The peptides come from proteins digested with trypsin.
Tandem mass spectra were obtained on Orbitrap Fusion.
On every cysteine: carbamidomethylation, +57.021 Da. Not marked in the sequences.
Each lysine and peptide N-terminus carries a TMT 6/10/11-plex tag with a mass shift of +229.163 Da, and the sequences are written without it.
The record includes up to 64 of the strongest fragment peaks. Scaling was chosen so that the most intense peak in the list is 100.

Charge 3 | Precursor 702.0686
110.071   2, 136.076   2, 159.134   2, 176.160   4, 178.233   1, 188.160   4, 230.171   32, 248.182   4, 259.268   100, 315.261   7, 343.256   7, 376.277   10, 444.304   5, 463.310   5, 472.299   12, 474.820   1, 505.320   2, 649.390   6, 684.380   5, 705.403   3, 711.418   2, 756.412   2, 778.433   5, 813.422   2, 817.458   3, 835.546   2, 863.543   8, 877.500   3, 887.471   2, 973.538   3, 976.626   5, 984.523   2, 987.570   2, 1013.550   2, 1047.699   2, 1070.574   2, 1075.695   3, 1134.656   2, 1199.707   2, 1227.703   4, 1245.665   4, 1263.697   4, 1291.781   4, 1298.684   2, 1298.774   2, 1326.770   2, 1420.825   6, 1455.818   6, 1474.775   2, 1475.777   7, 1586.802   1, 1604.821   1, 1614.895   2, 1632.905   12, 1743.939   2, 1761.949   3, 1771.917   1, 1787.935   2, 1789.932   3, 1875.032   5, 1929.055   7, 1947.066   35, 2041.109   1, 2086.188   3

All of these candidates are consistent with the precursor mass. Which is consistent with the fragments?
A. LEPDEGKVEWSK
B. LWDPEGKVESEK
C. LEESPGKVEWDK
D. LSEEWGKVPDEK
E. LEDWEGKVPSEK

Choose A, LEPDEGKVEWSK. Totals of matched b and y ions: 16 for A, 4 for B, 7 for C, 4 for D and 6 for E.

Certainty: confident, 99%
Marked peaks: 230.171 -> intact tag | 472.299 -> b_2 | 1632.905 -> y_10 | 376.277 -> y_1 | 343.256 -> b_1 | 315.261 -> a_1 | 649.390 -> y_3 | 1420.825 -> y_8 | 1455.818 -> b_9 | 684.380 -> b_4 | 463.310 -> y_2 | 778.433 -> y_4 | 444.304 -> a_2 | 1291.781 -> y_7 | 1227.703 -> b_7 | 877.500 -> y_5 | 1761.949 -> y_11 | 813.422 -> b_5 | 1298.774 -> a_8 | 1199.707 -> a_7 | 1326.770 -> b_8 | 1614.895 -> y_10-H2O | 756.412 -> int PDEGK | 1743.939 -> y_11-H2O